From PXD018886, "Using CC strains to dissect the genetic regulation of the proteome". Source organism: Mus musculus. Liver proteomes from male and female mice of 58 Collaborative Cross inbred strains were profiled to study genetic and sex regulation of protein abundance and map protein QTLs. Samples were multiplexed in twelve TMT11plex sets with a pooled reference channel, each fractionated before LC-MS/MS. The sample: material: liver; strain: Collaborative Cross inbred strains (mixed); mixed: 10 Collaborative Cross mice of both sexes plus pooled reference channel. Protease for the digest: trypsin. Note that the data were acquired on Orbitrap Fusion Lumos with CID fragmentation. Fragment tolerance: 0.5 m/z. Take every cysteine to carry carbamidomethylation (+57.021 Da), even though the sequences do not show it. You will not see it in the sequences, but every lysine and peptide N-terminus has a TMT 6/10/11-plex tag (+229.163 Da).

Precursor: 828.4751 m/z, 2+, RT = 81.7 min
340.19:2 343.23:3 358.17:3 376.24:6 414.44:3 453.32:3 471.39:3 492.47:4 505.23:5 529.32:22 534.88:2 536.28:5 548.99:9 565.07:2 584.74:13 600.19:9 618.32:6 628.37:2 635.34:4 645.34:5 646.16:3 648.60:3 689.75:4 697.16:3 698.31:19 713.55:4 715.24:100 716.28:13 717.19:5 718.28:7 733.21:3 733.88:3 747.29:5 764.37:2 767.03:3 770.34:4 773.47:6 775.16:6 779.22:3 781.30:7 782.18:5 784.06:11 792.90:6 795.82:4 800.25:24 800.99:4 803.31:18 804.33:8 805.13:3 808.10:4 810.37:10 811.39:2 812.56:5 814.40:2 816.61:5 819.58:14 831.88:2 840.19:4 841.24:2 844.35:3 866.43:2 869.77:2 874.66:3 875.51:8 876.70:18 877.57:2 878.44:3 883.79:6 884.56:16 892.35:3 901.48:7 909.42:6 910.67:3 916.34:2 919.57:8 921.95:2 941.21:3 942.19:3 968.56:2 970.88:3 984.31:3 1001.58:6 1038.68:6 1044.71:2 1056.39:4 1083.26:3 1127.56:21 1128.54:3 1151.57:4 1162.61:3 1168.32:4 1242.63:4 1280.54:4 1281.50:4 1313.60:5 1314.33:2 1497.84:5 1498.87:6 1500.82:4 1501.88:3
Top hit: LADAFQYIEK
Estimated probability: 0.99
Modifications: only the fixed ones | Molecular formula: C72[13C]8H124N14[15N]2O21 | Calculated mass: 1654.9336 Da | Error: +1.2 ppm | Intensity explained: 21% | Cleavages seen: 9 of 9 | Source protein: Phospholipid-transporting ATPase IF (Atp11b, Q6DFW5) | Species: Mus musculus | Measured neutral mass: 1654.936 Da
Identified fragments:
| m/z | ion |
|---|---|
| 343.23 | b1 |
| 376.24 | y1 |
| 505.23 | y2 |
| 529.32 | b3 |
| 600.19 | b4 |
| 618.32 | y3 |
| 747.29 | b5 |
| 764.37 | y4-NH3 |
| 781.30 | y4 |
| 819.58 | prec-H2O 2+ |
| 875.51 | b6 |
| 909.42 | y5 |
| 1127.56 | y7 |
| 1128.54 | y7 iso1 |
| 1151.57 | b8 |
| 1242.63 | y8 |
| 1280.54 | b9 |
| 1313.60 | y9 |